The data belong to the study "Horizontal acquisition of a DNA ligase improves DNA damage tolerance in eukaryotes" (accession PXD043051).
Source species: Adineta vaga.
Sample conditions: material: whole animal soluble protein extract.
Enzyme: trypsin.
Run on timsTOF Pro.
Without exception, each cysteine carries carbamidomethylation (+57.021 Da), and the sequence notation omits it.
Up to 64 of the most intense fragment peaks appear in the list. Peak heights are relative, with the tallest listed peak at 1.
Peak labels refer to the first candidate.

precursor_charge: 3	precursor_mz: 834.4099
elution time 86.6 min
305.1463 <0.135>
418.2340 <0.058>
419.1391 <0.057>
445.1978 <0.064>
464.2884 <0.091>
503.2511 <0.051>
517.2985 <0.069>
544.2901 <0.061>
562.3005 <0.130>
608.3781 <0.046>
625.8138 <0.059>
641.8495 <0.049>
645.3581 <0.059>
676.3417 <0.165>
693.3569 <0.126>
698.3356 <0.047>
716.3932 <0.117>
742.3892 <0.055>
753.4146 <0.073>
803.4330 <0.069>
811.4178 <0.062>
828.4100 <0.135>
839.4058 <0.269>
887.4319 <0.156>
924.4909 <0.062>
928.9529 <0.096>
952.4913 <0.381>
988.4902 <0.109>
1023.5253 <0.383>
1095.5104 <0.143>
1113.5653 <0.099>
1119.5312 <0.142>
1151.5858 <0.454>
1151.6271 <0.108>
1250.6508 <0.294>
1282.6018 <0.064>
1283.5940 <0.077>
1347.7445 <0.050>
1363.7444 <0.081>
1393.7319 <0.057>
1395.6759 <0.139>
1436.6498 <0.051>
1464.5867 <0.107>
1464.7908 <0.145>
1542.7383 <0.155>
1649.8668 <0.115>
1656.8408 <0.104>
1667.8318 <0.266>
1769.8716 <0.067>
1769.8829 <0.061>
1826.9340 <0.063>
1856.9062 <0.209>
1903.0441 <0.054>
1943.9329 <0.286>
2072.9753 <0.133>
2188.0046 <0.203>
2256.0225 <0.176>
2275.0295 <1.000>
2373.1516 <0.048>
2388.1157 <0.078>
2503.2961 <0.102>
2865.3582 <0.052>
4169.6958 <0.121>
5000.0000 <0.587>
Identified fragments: 419.1391 is internal-SDES | 464.2884 is y(4) | 693.3569 is y(7) | 698.3356 is y(13)²⁺ | 828.4100 is y(15)²⁺ | 887.4319 is y(9) | 928.9529 is y(17)²⁺ | 988.4902 is y(10) | 1119.5312 is y(11) | 1282.6018 is y(12) | 1283.5940 is y(12) iso1 | 1395.6759 is y(13) | 1542.7383 is y(14) | 1769.8716 is y(16) | 1856.9062 is y(17) | 1943.9329 is y(18) | 2072.9753 is y(19) | 2188.0046 is y(20) | 2275.0295 is y(21) | 2388.1157 is y(22)
Peptide: LLSDESSNIFIYMTGHGGDGFLK 99%
Elemental formula: C112H169N27O36S | Matched intensity: 37% | Cleavages seen: 16 of 22 | Neutral mass: 2500.208 Da | Residues the ladder does not order: G15-H16, G17-D19, G20-K23